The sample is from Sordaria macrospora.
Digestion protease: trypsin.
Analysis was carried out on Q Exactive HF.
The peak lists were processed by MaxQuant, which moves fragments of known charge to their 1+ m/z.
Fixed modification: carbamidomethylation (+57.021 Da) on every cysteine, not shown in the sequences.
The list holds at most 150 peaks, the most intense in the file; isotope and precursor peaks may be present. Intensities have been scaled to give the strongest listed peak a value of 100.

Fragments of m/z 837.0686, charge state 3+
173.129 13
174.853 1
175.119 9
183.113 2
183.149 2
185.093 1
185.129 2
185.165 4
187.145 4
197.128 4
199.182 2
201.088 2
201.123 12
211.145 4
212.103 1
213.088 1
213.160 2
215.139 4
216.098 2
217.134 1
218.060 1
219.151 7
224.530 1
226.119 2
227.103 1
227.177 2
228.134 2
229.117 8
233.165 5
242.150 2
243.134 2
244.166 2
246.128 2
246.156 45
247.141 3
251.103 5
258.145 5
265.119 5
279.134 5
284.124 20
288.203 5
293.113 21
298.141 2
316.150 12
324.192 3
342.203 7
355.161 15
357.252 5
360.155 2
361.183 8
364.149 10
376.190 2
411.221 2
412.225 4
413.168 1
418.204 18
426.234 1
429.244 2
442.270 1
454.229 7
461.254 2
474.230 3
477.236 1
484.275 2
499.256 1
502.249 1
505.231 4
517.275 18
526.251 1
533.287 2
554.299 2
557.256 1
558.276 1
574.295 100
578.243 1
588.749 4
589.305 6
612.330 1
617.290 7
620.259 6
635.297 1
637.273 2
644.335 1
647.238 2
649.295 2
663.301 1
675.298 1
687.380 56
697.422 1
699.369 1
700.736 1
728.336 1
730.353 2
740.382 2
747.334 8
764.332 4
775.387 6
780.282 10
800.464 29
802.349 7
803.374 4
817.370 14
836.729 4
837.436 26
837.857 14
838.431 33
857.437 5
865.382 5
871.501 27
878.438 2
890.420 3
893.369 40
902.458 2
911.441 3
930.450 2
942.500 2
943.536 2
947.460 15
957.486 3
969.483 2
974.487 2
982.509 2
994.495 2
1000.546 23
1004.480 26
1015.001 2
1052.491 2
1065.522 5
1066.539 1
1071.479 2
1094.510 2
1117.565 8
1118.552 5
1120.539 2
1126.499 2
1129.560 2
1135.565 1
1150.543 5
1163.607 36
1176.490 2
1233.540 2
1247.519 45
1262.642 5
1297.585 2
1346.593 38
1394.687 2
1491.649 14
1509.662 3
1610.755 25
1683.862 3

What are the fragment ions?
y1 175.119, y2 246.156, y3 361.183, y4 418.204, y5 517.275, y6 574.295, y7 687.380, y8 800.464, y9 871.501, y10 1000.546, y11 1163.607, b2 247.141, b3 376.190, b4 505.231, b5 620.259, b6 780.282, b7 893.369, b10 1176.490, b11 1247.519, b12 1346.593, b13 1509.662, y6-NH3 2+ 279.134, b13-H2O 1491.649, a2 219.151, a4 477.236, a7 865.382, int. IP-CO 183.149, int. AL 185.129, int. LI-CO 199.182, int. EA 201.088, int. VE-CO 201.123, int. IP 211.145, int. LI 227.177, int. VE 229.117, int. YE-CO 265.119, int. PAD 284.124, int. YE 293.113, int. PADA 355.161, int. YEA 364.149, int. PADAV 454.229, int. PADAVY 617.290

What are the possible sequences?
FVEEDCIPADAVYEALIGVGDAR
Assignment confidence: 99%

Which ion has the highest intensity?
The peak at m/z 574.295 is assigned to y6, which represents the last 6 residues (GVGDAR), charge 1+.

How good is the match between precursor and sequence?
Compared with the calculated m/z (837.0687), the error amounts to -0.1 ppm.

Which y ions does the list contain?
y1, y2, y3, y4, y5, y6, y7, y8, y9, y10 and y11.

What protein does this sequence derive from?
Uncharacterized protein (SMACR_07559, A0A8S8ZYA4), residues 27 to 49.